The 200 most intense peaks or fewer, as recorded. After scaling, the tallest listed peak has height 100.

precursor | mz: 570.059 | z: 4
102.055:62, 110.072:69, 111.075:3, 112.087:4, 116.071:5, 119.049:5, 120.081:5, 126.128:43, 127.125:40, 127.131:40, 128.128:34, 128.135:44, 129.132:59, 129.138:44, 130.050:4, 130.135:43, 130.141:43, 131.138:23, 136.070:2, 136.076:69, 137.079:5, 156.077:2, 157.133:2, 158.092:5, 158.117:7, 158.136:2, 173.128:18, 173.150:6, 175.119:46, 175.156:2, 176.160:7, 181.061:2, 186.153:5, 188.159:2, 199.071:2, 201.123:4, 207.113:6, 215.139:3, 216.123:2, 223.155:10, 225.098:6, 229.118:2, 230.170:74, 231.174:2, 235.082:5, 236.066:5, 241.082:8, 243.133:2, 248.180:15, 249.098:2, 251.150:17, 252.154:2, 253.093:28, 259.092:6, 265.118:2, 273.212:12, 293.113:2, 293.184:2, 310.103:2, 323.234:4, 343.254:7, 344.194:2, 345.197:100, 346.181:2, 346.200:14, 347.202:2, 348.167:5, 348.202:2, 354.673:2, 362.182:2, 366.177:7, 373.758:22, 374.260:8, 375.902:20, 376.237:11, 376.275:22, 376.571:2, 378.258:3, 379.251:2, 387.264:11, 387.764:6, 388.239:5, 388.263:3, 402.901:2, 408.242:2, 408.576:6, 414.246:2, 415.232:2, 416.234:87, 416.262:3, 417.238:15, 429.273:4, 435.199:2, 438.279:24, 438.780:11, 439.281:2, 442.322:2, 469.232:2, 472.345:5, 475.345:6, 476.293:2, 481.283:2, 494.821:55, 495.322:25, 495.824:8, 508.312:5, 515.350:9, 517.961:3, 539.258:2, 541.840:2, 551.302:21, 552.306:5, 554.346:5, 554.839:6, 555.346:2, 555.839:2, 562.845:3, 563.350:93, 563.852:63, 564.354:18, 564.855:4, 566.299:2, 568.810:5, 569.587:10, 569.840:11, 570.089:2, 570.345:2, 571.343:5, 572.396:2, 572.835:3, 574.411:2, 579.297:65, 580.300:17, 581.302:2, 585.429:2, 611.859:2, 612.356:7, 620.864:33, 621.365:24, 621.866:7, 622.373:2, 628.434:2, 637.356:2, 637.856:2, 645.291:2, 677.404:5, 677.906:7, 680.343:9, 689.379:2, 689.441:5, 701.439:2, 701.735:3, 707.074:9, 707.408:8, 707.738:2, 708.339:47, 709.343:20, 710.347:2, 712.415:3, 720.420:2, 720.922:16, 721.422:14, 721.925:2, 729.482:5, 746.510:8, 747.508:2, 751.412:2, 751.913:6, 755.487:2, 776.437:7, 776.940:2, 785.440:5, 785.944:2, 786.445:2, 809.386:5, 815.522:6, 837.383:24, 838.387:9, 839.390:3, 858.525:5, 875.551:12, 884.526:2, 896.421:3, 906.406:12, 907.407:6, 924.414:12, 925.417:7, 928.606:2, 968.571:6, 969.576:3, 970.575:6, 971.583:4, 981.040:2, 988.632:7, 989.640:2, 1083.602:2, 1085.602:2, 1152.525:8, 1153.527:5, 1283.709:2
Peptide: [TMT6plex]-N[Deamidated]AYEESLDHLETLK[TMT6plex]R 0.99
Formula: C94[13C]8H163N23[15N]2O33; Calculated monoisotopic mass: 2276.2054 Da; Intensity explained: 85%; Source protein: Myosin-1 (Myh1, Q5SX40); Taxon: Mus musculus
Peak assignments:
102.055 imm. E
110.072 imm. H
111.075 imm. H iso1
112.087 imm. R-17
126.128 tag reporter
127.125 tag reporter
127.131 tag reporter
128.128 tag reporter
128.135 tag reporter
129.132 tag reporter
129.138 tag reporter
130.135 tag reporter
130.141 tag reporter
131.138 tag reporter
136.076 imm. Y
137.079 imm. Y iso1
158.092 y1-17
173.128 int(SL-28)
175.119 y1
201.123 int(SL)
215.139 int(TL)
223.155 int(HL-28)
225.098 int(DH-28)
229.118 int(LD)
230.170 cleaved tag
231.174 cleaved tag iso1
241.082 int(EE-18)
243.133 int(LE)
251.150 int(HL)
252.154 int(HL) iso1
253.093 int(DH)
259.092 int(EE)
265.118 int(YE-28)
293.113 int(YE)
323.234 y3^2
345.197 b1
346.200 b1 iso1
347.202 b1 iso2
366.177 int(LDH)
373.758 y4^2
374.260 y4^2 iso1
375.902 y7^3
376.237 y7^3 iso1
376.571 y7^3 iso2
388.239 a2
414.246 y8^3
416.234 b2
417.238 b2 iso1
429.273 y5-18^2
438.279 y5^2
438.780 y5^2 iso1
439.281 y5^2 iso2
494.821 y6^2
495.322 y6^2 iso1
495.824 y6^2 iso2
515.350 y2-17
551.302 a3
552.306 a3 iso1
554.346 y7-18^2
554.839 y7-17^2
563.350 y7^2
563.852 y7^2 iso1
564.354 y7^2 iso2
564.855 y7^2 iso3
572.396 int(TLK[TMT6plex])
579.297 b3
580.300 b3 iso1
581.302 b3 iso2
611.859 y8-18^2
612.356 y8-17^2
620.864 y8^2
621.365 y8^2 iso1
621.866 y8^2 iso2
622.373 y8^2 iso3
628.434 y3-17
645.291 b9^2
677.404 y9^2
677.906 y9^2 iso1
680.343 a4
701.439 int(ETLK[TMT6plex])
708.339 b4
709.343 b4 iso1
710.347 b4 iso2
712.415 y10-17^2
720.922 y10^2
721.422 y10^2 iso1
721.925 y10^2 iso2
729.482 y4-17
746.510 y4
747.508 y4 iso1
776.437 y11-18^2
776.940 y11-18^2 iso1
785.440 y11^2
785.944 y11^2 iso1
786.445 y11^2 iso2
809.386 a5
837.383 b5
838.387 b5 iso1
839.390 b5 iso2
858.525 y5-17
875.551 y5
896.421 a6
906.406 b6-18
907.407 b6-18 iso1
924.414 b6
925.417 b6 iso1
988.632 y6
989.640 y6 iso1
1152.525 b8
1153.527 b8 iso1

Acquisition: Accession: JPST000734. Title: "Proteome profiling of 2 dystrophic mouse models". Source organism: Mus musculus. Sample conditions: strain: C57BL/6 background; material: tibialis anterior muscle; health: mixed: healthy and Duchenne muscular dystrophy models; multiplexed genotypes: wild type, mdx, mdx52 (3 mice each); fraction: IEF fraction 55. The digestion used trypsin. The mass spectrometer used was Q Exactive, with HCD as the fragmentation method.